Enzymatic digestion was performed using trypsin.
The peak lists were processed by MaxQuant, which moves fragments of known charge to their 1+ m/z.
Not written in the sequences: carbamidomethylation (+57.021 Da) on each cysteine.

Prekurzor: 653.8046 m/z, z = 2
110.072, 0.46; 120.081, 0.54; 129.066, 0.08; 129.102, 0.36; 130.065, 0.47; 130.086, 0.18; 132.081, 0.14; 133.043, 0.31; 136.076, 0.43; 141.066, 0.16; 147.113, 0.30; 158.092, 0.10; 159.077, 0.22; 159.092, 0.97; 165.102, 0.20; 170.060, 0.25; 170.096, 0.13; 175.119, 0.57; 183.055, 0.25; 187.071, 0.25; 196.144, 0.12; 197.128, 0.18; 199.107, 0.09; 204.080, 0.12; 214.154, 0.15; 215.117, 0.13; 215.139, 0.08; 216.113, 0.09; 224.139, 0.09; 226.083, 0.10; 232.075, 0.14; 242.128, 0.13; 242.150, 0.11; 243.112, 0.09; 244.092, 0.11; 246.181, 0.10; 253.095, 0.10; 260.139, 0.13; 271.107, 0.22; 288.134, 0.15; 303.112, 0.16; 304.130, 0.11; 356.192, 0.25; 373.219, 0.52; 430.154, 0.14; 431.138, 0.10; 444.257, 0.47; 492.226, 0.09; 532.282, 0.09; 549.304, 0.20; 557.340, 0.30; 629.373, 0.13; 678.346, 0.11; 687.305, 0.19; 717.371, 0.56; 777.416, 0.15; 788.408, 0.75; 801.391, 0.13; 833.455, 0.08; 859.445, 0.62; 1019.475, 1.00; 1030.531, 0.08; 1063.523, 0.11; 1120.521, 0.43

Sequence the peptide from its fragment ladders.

Precursor m/z = 653.8046, charge = 2+, neutral mass = 1305.595 Da.

From the C-terminus, the y series, with water plus one proton (19.018) as its origin:
y1 175.119: +156.101 = R
y3 373.219: +198.100 = perhaps P + T (order unknown)
y4 444.257: +71.038 = A
y5 557.340: +113.083 = L/I
y6 717.371: +160.031 = C(+57.02)
y7 788.408: +71.037 = A
y8 859.445: +71.037 = A
y9 1019.475: +160.030 = C(+57.02)
y10 1120.521: +101.046 = T
Gap from the last y ion to MH+: 186.08 = W

Partial sequence: WTCAACLA<198.100>R. Read L as L or I.

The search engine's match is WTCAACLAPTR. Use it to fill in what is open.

PT accounts for the 198.100 gap (calc. 198.100).
Its calculated mass is 1305.596 Da, and the precursor gives 1305.595.

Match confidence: 99%
Ion assignments:
ion	m/z
imm C(cam)	133.043
y1-17	158.092
imm W	159.092
y1	175.119
internal-PT	199.107
internal-CA-28	204.080
internal-CA	232.075
a2	260.139
b2	288.134
internal-CAA	303.112
y3-17	356.192
y3	373.219
b3-18	430.154
y4	444.257
y5	557.340
y6	717.371
y7	788.408
y8	859.445
y9	1019.475
y10	1120.521